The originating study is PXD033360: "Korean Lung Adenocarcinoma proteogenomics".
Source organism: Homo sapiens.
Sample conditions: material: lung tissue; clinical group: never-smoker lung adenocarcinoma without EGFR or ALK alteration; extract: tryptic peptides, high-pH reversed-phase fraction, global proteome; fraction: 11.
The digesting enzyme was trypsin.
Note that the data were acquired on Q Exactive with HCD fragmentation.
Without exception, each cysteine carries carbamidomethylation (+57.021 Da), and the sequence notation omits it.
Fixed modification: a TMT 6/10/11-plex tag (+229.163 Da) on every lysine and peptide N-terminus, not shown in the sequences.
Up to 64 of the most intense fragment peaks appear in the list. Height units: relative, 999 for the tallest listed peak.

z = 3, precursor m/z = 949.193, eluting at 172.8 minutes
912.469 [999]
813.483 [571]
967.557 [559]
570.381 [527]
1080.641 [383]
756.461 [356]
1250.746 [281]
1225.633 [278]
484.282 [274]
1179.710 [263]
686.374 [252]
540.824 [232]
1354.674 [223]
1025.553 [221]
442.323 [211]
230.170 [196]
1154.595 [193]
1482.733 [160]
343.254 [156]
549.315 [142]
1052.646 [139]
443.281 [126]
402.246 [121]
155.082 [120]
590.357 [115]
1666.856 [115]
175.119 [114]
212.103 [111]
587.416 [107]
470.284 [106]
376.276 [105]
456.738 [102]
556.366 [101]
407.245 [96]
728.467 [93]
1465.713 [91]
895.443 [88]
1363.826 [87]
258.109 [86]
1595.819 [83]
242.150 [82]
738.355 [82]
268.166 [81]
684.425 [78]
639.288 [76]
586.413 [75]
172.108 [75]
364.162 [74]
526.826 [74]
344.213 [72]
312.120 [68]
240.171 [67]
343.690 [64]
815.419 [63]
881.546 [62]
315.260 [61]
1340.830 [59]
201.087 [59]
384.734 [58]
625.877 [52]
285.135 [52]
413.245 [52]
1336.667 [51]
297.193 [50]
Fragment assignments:
ion	m/z
y1	175.119
y4	402.246
y5	549.315
y6	686.374
y6^2	343.690
y7	815.419
y8	912.469
y8^2	456.738
y9	1025.553
y10	1154.595
y11	1225.633
y12	1354.674
y13	1482.733
y14	1595.819
y15	1666.856
b1	343.254
b2	442.323
b3	570.381
b4	756.461
b5	813.483
b7	967.557
b8	1080.641
b9	1179.710
b10	1250.746
b11	1363.826
y8-NH3	895.443
y12-H2O	1336.667
y13-NH3	1465.713
a1	315.260
a4	728.467
a8	1052.646
internal GP	155.082
internal EA	201.087
internal GPG	212.103
internal LQ	242.150
internal QE	258.109
internal PGL	268.166
internal HF	285.135
internal PEH	364.162
internal PEHFGA	639.288
whole tag	230.170
Call: LVQWGPGLVALQEAEIPEHFGAVR, probability 99%
Bond coverage: 20 of 23
From protein: Echinoderm microtubule-associated protein-like 3 (EML3, Q32P44)
Location: 538-561
Species: Homo sapiens
Measured neutral mass: 2844.557 Da
Order not shown by the fragments: P6-G7, G21-V23